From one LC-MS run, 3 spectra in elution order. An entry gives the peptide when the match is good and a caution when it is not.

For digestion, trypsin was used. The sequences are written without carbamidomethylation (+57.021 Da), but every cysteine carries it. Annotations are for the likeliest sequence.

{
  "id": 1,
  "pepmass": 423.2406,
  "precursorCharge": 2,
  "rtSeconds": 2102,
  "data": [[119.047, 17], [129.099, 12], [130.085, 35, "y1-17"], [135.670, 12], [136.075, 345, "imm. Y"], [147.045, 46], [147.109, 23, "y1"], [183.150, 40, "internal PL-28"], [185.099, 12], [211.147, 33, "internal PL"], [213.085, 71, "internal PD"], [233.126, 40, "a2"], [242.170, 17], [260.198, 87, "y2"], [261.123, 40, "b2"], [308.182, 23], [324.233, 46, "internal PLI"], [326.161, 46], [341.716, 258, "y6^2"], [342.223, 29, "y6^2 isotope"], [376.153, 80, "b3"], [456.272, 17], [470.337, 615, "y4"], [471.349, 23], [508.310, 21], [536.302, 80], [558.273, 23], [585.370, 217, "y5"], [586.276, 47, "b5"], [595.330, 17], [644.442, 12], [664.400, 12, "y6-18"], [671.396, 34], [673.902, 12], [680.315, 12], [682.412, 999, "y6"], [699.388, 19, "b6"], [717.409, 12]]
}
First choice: YPDPLIK (confidence 0.75)

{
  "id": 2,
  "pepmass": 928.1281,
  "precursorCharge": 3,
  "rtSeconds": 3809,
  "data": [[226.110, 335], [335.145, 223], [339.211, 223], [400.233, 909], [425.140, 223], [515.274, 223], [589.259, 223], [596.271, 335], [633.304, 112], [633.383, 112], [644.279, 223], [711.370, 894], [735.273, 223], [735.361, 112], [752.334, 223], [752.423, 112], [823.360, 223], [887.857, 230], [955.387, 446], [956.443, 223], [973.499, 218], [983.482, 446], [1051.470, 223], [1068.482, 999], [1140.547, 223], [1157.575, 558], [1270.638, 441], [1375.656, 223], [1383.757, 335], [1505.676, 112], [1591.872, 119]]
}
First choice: unknown

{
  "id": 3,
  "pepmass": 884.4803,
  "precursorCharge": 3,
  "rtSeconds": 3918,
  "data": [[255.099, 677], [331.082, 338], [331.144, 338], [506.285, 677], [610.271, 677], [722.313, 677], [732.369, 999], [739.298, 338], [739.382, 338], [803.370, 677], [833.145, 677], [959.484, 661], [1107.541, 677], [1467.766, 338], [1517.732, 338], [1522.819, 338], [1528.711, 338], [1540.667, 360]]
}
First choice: unknown